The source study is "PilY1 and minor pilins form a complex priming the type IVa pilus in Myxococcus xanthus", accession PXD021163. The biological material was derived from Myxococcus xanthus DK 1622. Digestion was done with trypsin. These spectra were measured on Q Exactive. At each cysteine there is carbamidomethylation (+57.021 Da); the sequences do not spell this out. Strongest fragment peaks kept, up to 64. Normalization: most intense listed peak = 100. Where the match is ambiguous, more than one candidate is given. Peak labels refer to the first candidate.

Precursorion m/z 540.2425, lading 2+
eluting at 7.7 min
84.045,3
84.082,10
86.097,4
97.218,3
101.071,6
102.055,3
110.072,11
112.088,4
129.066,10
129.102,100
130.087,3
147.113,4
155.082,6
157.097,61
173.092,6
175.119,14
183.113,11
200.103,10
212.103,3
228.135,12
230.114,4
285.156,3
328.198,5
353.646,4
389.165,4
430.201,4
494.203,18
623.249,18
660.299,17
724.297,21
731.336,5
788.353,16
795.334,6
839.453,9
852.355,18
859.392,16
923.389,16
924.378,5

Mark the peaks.
175.12 y1, 494.20 y4, 623.25 y5, 724.30 y6, 795.33 y7, 852.36 y8, 923.39 y9, 157.10 b2, 228.14 b3, 285.16 b4, 660.30 y6-CH4SO, 353.65 y6-H2O++, 731.34 y7-CH4SO, 389.17 y7-H2O++, 788.35 y8-CH4SO, 859.39 y9-CH4SO, 129.10 a2, 101.07 internal AG-CO, 129.07 internal AG, 155.08 internal AT-H2O, 173.09 internal AT, 200.10 internal AGA, 212.10 internal GAT-H2O, 230.11 internal GAT, 84.05 imm. E-H2O, 102.06 imm. E, 112.09 imm. R-NH3

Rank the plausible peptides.
GVAGATEGM[Oxidation]DR - high

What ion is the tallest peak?
At m/z 129.102 the ion is a2, which denotes the first 2 residues (GV), charge 1+, minus CO.